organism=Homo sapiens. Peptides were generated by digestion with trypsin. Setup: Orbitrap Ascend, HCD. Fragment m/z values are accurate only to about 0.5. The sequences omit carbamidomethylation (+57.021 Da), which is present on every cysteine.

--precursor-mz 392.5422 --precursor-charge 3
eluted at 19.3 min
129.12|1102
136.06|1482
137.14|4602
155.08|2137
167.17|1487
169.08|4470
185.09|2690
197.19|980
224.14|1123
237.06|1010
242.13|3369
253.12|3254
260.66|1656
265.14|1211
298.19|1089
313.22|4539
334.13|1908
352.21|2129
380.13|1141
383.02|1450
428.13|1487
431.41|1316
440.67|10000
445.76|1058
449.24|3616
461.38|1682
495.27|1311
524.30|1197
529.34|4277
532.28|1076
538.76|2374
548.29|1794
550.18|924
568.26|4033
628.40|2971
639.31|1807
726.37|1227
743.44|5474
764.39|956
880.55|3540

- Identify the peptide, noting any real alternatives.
  VPVHDVTDASK[Label:13C(6)15N(2)]
Match confidence: confident, 99%
Also possible: none

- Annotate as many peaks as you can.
  y1-H2O 137.14
y1 155.08
a2 169.08
b2 197.19
y2-H2O 224.14
y2 242.13
y5 2+ 265.14
y3 313.22
y4 428.13
y8 2+ 440.67
y5 529.34
y10 2+ 538.76
b5 548.29
y6 628.40
y7-NH3 726.37
y7 743.44
y8 880.55

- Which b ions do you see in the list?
  b2 and b5.

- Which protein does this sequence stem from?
  Filamin-A (FLNA, P21333), residues 1440 to 1450.

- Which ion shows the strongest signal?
  At m/z 440.67 the ion is y8 2+, which denotes the last 8 residues (HDVTDASK), charge 2+.

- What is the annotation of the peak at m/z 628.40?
  Identity of m/z 628.40: y6 - the last 6 residues (VTDASK), charge 1+.